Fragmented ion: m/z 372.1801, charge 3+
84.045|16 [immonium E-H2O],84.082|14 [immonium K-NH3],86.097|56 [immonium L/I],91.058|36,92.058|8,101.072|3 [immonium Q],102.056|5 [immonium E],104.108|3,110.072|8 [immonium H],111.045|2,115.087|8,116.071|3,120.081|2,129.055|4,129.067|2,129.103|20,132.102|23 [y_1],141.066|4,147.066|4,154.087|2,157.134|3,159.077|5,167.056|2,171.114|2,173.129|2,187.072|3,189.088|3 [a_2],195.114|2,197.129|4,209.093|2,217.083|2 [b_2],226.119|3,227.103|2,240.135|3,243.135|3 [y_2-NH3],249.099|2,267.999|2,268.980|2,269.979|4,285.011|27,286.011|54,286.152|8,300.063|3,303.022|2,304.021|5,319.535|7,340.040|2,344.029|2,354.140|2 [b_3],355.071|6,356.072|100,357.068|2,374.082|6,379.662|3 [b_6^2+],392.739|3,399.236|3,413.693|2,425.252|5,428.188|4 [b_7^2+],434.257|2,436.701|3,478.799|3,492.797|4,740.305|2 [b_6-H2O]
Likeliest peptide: SEHM(ox)KEPQL (0.99)
Chemical formula: C46H75N13O17S; Precursor mass error: +5.4 ppm; Explained intensity: 27%; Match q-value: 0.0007; Source protein: Centrosomal protein of 164 kDa (CEP164, Q9UPV0); Protein's organism: Homo sapiens

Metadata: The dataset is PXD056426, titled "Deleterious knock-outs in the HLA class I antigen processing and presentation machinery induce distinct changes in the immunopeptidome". Species of origin: Homo sapiens. The peptides were not produced by a protease digestion step. The measurements used Q Exactive HF as the mass spectrometer and HCD for fragmentation.